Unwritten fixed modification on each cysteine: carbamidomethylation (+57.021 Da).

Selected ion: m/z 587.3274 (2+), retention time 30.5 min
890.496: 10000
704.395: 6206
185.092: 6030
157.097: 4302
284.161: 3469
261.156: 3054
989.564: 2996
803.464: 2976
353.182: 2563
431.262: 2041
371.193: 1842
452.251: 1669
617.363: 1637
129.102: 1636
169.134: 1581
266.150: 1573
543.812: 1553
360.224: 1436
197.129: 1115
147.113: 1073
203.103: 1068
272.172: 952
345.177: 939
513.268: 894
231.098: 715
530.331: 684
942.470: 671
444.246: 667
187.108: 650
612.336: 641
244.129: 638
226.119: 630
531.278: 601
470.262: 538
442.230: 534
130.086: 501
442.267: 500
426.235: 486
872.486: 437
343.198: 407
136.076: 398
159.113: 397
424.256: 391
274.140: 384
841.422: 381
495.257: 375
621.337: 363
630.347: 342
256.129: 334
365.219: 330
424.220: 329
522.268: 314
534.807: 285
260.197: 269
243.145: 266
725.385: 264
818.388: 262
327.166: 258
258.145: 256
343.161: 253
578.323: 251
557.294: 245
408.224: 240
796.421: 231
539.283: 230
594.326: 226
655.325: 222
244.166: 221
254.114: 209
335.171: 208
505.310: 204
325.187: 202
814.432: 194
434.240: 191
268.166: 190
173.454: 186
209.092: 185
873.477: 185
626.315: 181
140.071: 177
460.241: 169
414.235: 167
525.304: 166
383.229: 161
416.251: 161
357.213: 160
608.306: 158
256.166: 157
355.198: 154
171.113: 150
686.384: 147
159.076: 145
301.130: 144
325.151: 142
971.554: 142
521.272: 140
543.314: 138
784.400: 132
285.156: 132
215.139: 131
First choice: SPVSVSSVAVNK
Probability: 0.99
Alternative assignments: none in contention
Elemental formula: C50H88N14O18 | Monoisotopic mass: 1172.6401 Da | Bonds covered: 11 of 11 | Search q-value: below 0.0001 | Measured neutral mass: 1172.640 Da | Order not shown by the fragments: none
Peak assignments: y1 at 147.113, y2 at 261.156, y3 at 360.224, y4 at 431.262, y5 at 530.331, y6 at 617.363, y7 at 704.395, y8 at 803.464, y9 at 890.496, y10 at 989.564, y11++ at 543.812, b2 at 185.092, b3 at 284.161, b4 at 371.193, b5 at 470.262, b6 at 557.294, b9 at 814.432, y1-H2O at 129.102, y1-NH3 at 130.086, y2-H2O at 243.145, y2-NH3 at 244.129, y3-NH3 at 343.198, y4-NH3 at 414.235, y7-H2O at 686.384, y9-H2O at 872.486, y9-NH3 at 873.477, y10-H2O at 971.554, y11-H2O++ at 534.807, b3-H2O at 266.150, b4-H2O at 353.182, b5-H2O at 452.251, b6-H2O at 539.283, b7-H2O at 626.315, b8-H2O at 725.385, b9-H2O at 796.421, a2 at 157.097, a3 at 256.166, a5 at 442.267, prec-H2O++ at 578.323, internal VS-CO at 159.113, internal PV-CO at 169.134, internal VA at 171.113, internal VS at 187.108, internal PV at 197.129, internal SVS-H2O at 256.129, internal SVA at 258.145, internal SVS at 274.140, internal AVN at 285.156, internal SSVA at 345.177, internal SVAV at 357.213, internal PVSV at 383.229

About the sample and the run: Organisms in this study: Sulfurospirillum multivorans and Sulfurospirillum cavolei NBRC 109482. Sample conditions: material: cells; extract: crude extract, short SDS gel cleanup. The proteins were cleaved with trypsin. Fragmentation by HCD; spectra measured on Orbitrap Fusion.